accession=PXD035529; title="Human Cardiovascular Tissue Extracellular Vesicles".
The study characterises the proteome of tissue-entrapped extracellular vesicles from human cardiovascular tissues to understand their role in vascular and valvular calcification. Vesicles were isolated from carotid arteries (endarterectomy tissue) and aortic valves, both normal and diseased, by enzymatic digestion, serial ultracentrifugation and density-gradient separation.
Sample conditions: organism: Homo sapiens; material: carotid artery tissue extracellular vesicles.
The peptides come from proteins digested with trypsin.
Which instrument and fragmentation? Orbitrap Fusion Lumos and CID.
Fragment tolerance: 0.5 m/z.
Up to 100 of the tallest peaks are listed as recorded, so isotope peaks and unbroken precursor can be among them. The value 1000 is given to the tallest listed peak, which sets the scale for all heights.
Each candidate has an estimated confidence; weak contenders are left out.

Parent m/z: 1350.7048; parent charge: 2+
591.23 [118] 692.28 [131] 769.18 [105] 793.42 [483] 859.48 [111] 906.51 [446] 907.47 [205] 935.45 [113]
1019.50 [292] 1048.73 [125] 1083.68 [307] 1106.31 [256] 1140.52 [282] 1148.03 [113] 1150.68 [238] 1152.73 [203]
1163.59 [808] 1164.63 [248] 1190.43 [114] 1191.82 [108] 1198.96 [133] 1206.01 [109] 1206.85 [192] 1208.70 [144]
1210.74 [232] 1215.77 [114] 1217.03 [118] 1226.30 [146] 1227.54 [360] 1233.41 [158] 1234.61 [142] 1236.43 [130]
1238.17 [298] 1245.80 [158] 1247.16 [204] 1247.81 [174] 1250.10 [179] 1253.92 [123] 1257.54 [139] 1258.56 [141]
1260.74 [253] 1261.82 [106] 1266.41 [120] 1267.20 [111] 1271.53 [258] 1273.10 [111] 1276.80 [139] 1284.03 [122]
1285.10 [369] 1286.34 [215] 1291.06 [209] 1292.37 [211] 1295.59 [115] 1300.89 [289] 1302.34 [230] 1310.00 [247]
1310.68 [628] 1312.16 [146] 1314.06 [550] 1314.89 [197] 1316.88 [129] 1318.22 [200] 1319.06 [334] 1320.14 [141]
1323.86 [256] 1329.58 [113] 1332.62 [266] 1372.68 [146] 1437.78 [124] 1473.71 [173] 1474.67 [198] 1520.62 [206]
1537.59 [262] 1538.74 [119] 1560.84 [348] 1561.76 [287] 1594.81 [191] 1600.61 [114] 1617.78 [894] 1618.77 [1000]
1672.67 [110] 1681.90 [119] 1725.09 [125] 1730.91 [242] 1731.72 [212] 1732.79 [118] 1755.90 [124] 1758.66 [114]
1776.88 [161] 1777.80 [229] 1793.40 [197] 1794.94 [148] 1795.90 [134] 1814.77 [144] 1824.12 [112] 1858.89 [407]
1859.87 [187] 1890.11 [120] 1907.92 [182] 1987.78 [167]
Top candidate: ILQTLSGEQIGSYFGSILTTTDIDK
Posterior probability: 99%
Modified residues: none
Matched intensity: 47%
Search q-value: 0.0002
Species: Homo sapiens
Observed mass: 2699.395 Da
Fragment assignments: y5 = 591.23, y6 = 692.28, y7 = 793.42, y8 = 906.51, y8 M+1 = 907.47, y9 = 1019.50, b10 = 1083.68, b11 = 1140.52, y11 = 1163.59, y11 M+1 = 1164.63, b12 = 1227.54, y12 = 1310.68, b13-H2O = 1372.68, y13 = 1473.71, y13 M+1 = 1474.67, b14 = 1537.59, b14 M+1 = 1538.74, y14 = 1560.84, y14 M+1 = 1561.76, b15 = 1594.81, y15 = 1617.78, y15 M+1 = 1618.77, b16 = 1681.90, y16 = 1730.91, y16 M+1 = 1731.72, b17-H2O = 1776.88, b17-NH3 = 1777.80, b17 = 1794.94, b17 M+1 = 1795.90, y17 = 1858.89, y17 M+1 = 1859.87, b18 = 1907.92, y18 = 1987.78